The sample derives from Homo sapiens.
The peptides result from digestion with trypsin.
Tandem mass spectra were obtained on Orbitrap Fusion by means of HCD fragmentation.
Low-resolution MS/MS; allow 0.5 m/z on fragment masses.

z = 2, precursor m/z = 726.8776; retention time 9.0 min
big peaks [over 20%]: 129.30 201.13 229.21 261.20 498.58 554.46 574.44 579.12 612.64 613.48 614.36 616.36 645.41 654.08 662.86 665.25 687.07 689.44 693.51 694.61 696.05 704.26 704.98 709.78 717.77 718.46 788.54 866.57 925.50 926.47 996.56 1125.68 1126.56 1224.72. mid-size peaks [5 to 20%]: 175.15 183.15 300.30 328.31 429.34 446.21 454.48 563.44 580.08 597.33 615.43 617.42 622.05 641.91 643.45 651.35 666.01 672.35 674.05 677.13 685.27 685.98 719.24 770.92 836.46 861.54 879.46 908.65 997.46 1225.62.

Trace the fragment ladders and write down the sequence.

The precursor's neutral mass is 1451.741 Da, given m/z 726.8776 and charge 2+.

With water plus a proton (19.018) as the starting point, the y ladder from the C-terminus reads:
y2 261.20: +242.18 = maybe E + L/I, or K/Q + N; order not shown
y3 446.21: +185.01 = K(+57.02)
y4 574.44: +128.23 = K/Q
y5 689.44: +115.00 = D
y6 788.54: +99.10 = V
y7 925.50: +136.96 = H
y8 996.56: +71.06 = A
y9 1125.68: +129.12 = E
y10 1224.72: +99.04 = V
What is left from the last y ion to MH+: 228.03 = maybe D + L/I, or E + V, or M + P, or N + N; order not shown

The b series goes from the N-terminus, and its starting value is a proton (1.007):
b2 229.21: +228.20 = maybe D + L/I, or E + V, or M + P, or N + N; order not shown
b3 328.31: +99.10 = V
b? 879.46: +551.15 = a gap, not read here

From these steps alone: {228.20}VEAHVD(K/Q)K[+57.0215]{242.18}.

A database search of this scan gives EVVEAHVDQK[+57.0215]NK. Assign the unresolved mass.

The gap of 228.20 is EV, calculated 228.111.
The gap of 242.18 is NK, calculated 242.138.
Peptide mass: 1451.737 Da (calculated).

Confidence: probable, 90%
Peak identities:
| m/z | ion |
|---|---|
| 261.20 | y2 |
| 446.21 | y3 |
| 574.44 | y4 |
| 689.44 | y5 |
| 788.54 | y6 |
| 925.50 | y7 |
| 996.56 | y8 |
| 1125.68 | y9 |
| 563.44 | y9++ |
| 1224.72 | y10 |
| 229.21 | b2 |
| 328.31 | b3 |
| 879.46 | b8 |
| 654.08 | b11++ |
| 861.54 | b8-H2O |
| 201.13 | a2 |
| 300.30 | a3 |
| 429.34 | a4 or y3-NH3 |
| 717.77 | prec-H2O++ |
| 926.47 | y7 iso1 |
| 997.46 | y8 iso1 |
| 1126.56 | y9 iso1 |
| 1225.62 | y10 iso1 |